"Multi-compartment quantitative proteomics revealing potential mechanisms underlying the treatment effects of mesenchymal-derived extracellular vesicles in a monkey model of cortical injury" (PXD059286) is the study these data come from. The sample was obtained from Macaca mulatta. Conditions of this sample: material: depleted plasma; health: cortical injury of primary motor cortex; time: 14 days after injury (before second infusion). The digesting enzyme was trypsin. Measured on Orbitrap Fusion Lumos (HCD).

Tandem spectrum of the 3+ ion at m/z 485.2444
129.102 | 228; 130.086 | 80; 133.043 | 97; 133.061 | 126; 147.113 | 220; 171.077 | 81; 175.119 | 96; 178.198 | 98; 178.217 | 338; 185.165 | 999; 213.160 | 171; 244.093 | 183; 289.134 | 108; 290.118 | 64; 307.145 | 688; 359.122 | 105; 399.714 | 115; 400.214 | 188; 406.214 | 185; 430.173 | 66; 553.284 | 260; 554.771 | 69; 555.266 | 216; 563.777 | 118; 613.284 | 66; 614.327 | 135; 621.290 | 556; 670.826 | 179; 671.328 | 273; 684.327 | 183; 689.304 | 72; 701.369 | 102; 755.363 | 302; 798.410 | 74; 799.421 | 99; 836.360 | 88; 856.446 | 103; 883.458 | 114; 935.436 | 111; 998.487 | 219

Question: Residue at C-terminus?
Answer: Lysine, written K.

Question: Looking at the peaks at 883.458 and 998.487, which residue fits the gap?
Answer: Difference 115.029, in line with aspartate (D) (residue mass 115.027).

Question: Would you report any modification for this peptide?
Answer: Yes, this peptide carries carbamidomethylation on C11.

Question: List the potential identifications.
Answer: LVDQDKAMFVC[Carbamidomethyl]K [very high, 99%]

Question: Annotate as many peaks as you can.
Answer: 185.165: a2 | 307.145: y2 | 621.290: y10(2+) | 755.363: y6 | 671.328: y11(2+) 13C | 553.284: y4 | 129.102: y1-H2O | 147.113: y1 | 998.487: y8 | 555.266: y9-NH3(2+) | 406.214: y3 | 244.093: internal DQ | 684.327: y5 | 670.826: y11(2+) | 213.160: b2 | 563.777: y9(2+) | 883.458: y7 | 289.134: y2-H2O | 359.122: internal DQD | 133.043: Imm-C(cam) | 130.086: y1-NH3 | 554.771: y9-H2O(2+) | 290.118: y2-NH3

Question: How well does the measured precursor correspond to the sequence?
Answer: The error is +0.6 ppm relative to the theoretical m/z of 485.2441.

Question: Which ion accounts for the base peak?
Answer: Peak m/z 185.165 -> a2: the first 2 residues (LV), charge 1+, minus CO.

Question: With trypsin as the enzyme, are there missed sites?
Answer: The chain stayed uncut after K6, which makes 1.